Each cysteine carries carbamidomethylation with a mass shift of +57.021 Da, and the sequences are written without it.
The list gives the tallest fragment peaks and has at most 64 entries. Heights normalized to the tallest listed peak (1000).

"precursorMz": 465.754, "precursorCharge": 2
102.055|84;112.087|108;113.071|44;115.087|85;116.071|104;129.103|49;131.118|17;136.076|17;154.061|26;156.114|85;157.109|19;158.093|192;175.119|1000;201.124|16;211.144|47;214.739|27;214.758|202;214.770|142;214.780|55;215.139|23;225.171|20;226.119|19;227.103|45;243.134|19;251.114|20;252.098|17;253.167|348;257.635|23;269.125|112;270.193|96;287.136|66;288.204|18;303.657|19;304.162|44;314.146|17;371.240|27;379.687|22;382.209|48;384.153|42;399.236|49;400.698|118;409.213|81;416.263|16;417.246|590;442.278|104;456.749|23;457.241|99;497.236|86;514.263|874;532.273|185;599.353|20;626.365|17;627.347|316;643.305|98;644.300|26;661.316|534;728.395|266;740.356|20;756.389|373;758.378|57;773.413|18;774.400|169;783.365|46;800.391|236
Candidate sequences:
1. LREDLER (prob. 0.90)
Modifications: none
Calculated mass: 929.4930 Da
Matched intensity: 78%
Neutral mass: 929.493 Da
Ion assignments:
- 102.055: Imm-E
- 112.087: Imm-R-NH3
- 157.109: y1-H2O
- 158.093: y1-NH3
- 175.119: y1
- 215.139: int. LE-CO
- 243.134: int. LE
- 253.167: b2-NH3
- 257.635: b4 2+
- 270.193: b2
- 287.136: y2-NH3
- 304.162: y2
- 371.240: a3
- 382.209: b3-NH3
- 399.236: b3
- 400.698: y6-NH3 2+
- 409.213: y6 2+
- 417.246: y3
- 456.749: precursor-H2O 2+
- 457.241: precursor-NH3 2+
- 497.236: b4-NH3
- 514.263: b4
- 532.273: y4
- 599.353: a5
- 627.347: b5
- 643.305: y5-H2O
- 661.316: y5
- 728.395: a6
- 756.389: b6
- 800.391: y6-NH3

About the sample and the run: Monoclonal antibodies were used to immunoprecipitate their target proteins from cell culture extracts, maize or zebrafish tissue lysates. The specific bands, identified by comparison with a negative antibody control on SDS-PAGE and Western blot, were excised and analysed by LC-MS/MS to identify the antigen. Recorded for this sample: material: SDS-PAGE gel band of immunoprecipitate; treatment: immunoprecipitation with monoclonal antibody; extract: antibody pull-down, in-gel digest. Digestion enzyme: trypsin. Precursors were fragmented using HCD.